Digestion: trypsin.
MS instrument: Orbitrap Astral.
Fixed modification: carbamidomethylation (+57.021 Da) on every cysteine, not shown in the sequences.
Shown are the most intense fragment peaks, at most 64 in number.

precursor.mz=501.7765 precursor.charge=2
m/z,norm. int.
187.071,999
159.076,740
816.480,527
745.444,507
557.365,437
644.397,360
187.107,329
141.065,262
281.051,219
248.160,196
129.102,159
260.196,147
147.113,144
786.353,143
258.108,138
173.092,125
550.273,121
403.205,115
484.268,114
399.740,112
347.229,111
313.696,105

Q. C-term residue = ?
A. Lysine, K.

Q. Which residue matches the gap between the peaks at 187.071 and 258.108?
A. The gap equals 71.037 and corresponds to alanine (A), which has a residue mass of 71.037.

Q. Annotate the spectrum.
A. 187.07 = b2, 159.08 = a2, 816.48 = y8, 745.44 = y7, 557.37 = y5, 644.40 = y6, 129.10 = y1-H2O, 147.11 = y1, 258.11 = b3, 173.09 = int. AT, 399.74 = y8-H2O++, 347.23 = y3, 313.70 = y6-H2O++

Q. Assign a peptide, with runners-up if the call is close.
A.
  GEATSPLISK, probability 0.99